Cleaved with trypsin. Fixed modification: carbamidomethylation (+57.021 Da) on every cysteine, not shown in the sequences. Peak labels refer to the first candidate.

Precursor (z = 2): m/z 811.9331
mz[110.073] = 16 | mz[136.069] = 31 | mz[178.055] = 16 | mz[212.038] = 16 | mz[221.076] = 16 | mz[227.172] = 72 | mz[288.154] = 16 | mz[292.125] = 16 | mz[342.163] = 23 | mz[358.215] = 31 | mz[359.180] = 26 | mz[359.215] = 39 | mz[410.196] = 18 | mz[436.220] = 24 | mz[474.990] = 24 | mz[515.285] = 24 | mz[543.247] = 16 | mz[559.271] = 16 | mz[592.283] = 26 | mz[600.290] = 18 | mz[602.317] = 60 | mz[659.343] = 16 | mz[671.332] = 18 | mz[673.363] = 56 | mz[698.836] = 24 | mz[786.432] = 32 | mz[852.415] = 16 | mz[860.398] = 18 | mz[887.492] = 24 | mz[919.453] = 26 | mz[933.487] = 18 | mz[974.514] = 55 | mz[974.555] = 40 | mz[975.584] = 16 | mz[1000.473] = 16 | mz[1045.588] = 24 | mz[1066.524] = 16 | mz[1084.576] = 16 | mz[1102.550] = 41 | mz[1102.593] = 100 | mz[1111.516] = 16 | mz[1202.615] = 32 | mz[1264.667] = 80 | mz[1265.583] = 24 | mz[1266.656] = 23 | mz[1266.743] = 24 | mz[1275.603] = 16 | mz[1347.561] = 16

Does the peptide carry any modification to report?
No, none to report.

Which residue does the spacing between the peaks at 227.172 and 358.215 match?
The difference is 131.043, which corresponds to methionine (M), residue mass 131.040.

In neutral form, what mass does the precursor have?
Evaluating 2 × (m/z − 1.00728) gives 1621.852 Da.

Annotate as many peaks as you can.
y5 at 515.29, y6 at 602.32, y7 at 673.36, y8 at 786.43, y9 at 887.49, y10 at 974.51, y12 at 1102.59, y14^2 at 698.84, b2 at 227.17, b3 at 358.22, b13 at 1264.67, y12-H2O at 1084.58, int(YGA) at 292.13

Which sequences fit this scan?
LLMYGASTLASGVPSR (confidence 0.99)

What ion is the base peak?
Ion y12 is the peak at m/z 1102.593: the last 12 residues (GASTLASGVPSR), charge 1+.

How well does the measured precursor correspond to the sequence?
m/z calculated: 811.9322. Resulting error: +1.2 ppm.

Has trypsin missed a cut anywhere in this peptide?
The peptide contains none.

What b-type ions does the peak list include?
b2, b3 and b13.